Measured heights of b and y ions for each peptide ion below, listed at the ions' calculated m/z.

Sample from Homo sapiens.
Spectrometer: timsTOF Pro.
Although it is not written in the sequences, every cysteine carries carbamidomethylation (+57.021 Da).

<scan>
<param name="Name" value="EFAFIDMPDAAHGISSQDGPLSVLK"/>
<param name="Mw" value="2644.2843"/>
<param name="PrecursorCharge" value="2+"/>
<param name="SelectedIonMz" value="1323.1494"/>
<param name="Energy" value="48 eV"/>
<mz>277.118 495.224 713.456 723.335 1130.605 1208.529 1345.588 1508.807</mz>
<ab>46 63 100 56 27 13 13 13</ab>
<ion>"b2" "b4" "y7" "b6" "y11" "b11" "b12" "y15"</ion>
</scan>

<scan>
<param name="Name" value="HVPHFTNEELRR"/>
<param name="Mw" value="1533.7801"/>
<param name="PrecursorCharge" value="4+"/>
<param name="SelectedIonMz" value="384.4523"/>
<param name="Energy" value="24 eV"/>
<mz>237.135 287.177 331.220 334.187 408.720 444.304 459.244 471.246 481.728 532.778 573.347 601.307 816.432</mz>
<ab>10 44 24 38 50 39 21 37 53 100 10 62 9</ab>
<ion>"b2" "y4 2+" "y2" "b3" "y6 2+" "y3" "y7 2+" "b4" "b8 2+" "y8 2+" "y4" "y9 2+" "y6"</ion>
</scan>

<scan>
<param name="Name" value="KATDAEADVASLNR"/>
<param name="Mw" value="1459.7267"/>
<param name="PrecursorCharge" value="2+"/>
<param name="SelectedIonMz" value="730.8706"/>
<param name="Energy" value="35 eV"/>
<mz>200.139 289.162 301.187 402.246 416.214 487.251 489.278 560.315 616.294 659.383 687.331 774.410 802.358 845.448 901.426 974.490 1045.527 1059.495 1160.554 1261.602 1332.639</mz>
<ab>24 43 9 66 100 9 26 76 50 70 12 37 9 34 60 21 28 46 37 11 11</ab>
<ion>"b2" "y2" "b3" "y3" "b4" "b5" "y4" "y5" "b6" "y6" "b7" "y7" "b8" "y8" "b9" "y9" "y10" "b11" "y11" "y12" "y13"</ion>
</scan>

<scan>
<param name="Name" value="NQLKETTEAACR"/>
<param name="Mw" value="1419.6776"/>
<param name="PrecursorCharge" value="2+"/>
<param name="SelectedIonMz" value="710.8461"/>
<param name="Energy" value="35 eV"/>
<mz>243.109 406.187 477.224 484.288 606.266 613.330 707.314 714.378 808.362 937.404 944.468 1065.499 1178.583</mz>
<ab>48 76 100 28 51 64 51 26 72 79 12 43 13</ab>
<ion>"b2" "y3" "y4" "b4" "y5" "b5" "y6" "b6" "y7" "y8" "b8" "y9" "y10"</ion>
</scan>

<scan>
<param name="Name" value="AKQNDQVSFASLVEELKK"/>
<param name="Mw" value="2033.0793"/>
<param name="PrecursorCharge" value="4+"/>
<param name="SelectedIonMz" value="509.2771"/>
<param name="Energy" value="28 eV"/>
<mz>200.139 275.208 328.198 388.292 442.241 473.284 508.803 509.751 517.334 557.268 582.337 646.377 685.326 745.445 784.395 858.529 880.447 945.562 1016.599 1018.495</mz>
<ab>97 64 36 74 14 100 81 39 28 49 36 31 86 14 16 51 57 80 34 69</ab>
<ion>"b2" "y2" "b3" "y3" "b4" "y8 2+" "y9 2+" "b9 2+" "y4" "b5" "y10 2+" "y5" "b6" "y6" "b7" "y7" "b16 2+" "y8" "y9" "b9"</ion>
</scan>

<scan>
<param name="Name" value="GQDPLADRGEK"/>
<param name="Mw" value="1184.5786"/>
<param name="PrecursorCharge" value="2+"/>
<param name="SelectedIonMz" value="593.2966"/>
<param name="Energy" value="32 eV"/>
<mz>301.114 398.167 489.278 582.288 604.305 675.342 697.315 788.426 885.479 1000.506 1039.480</mz>
<ab>53 99 46 20 36 82 27 12 68 100 42</ab>
<ion>"b3" "b4" "y4" "b6" "y5" "y6" "b7" "y7" "y8" "y9" "b10"</ion>
</scan>

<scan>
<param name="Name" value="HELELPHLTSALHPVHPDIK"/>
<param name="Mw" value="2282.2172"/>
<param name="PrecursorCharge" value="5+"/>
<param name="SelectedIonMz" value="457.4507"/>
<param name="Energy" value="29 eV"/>
<mz>236.642 260.197 267.109 375.224 380.193 403.232 428.719 472.277 485.261 509.235 535.785 579.301 609.336 614.820 622.320 708.404 719.372 805.457 831.460 856.431 942.516 1073.586</mz>
<ab>58 79 100 38 57 48 51 61 38 39 43 48 46 36 48 18 72 35 29 9 26 29</ab>
<ion>"y4 2+" "y2" "b2" "y3" "b3" "y7 2+" "b7 2+" "y4" "b8 2+" "b4" "b9 2+" "b10 2+" "y5" "b11 2+" "b5" "y6" "b6" "y7" "y15 2+" "b7" "y8" "y19 2+"</ion>
</scan>

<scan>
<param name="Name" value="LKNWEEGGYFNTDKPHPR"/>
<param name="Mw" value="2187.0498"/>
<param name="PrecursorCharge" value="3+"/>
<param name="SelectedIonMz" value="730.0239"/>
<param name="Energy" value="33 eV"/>
<mz>242.186 272.172 317.693 356.229 375.206 409.231 425.730 429.211 482.752 506.283 542.309 556.286 634.378 637.817 666.328 671.351 694.839 749.405 759.360 777.847 800.394 823.882 850.453 857.415 914.437 916.921 958.950 964.496 973.943 1077.500 1111.564 1224.568 1338.611</mz>
<ab>65 34 53 67 43 10 23 42 50 70 38 44 39 26 56 10 97 100 88 12 25 48 10 11 10 53 21 26 87 9 9 9 9</ab>
<ion>"b2" "y2" "y5 2+" "b3" "y6 2+" "y3" "y7 2+" "b7 2+" "y8 2+" "y4" "b4" "y9 2+" "y5" "y10 2+" "y11 2+" "b5" "y12 2+" "y6" "y13 2+" "b13 2+" "b6" "y14 2+" "y7" "b7" "b8" "y15 2+" "b16 2+" "y8" "y16 2+" "b9" "y9" "b10" "b11"</ion>
</scan>

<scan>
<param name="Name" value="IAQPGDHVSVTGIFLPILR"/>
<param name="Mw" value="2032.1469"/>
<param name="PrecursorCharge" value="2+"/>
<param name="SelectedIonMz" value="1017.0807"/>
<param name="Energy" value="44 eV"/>
<mz>288.203 313.187 498.340 582.288 611.424 719.347 758.492 818.416 905.448 928.598 1004.516 1029.646 1105.564 1215.746 1275.669 1314.814 1422.738 1451.873</mz>
<ab>20 100 66 89 67 16 41 98 39 82 36 85 34 64 20 38 16 41</ab>
<ion>"y2" "b3" "y4" "b6" "y5" "b7" "y6" "b8" "b9" "y8" "b10" "y9" "b11" "y11" "b13" "y12" "b14" "y13"</ion>
</scan>

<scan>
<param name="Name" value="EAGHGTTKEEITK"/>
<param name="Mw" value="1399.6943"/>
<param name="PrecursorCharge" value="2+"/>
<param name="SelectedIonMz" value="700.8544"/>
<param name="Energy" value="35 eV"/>
<mz>248.160 361.245 395.167 452.189 553.237 619.330 654.284 782.379 848.472 949.520 1006.542 1040.464 1153.548 1200.622</mz>
<ab>45 53 100 28 42 42 30 11 14 12 41 11 27 10</ab>
<ion>"y2" "y3" "b4" "b5" "b6" "y5" "b7" "b8" "y7" "y8" "y9" "b10" "b11" "y11"</ion>
</scan>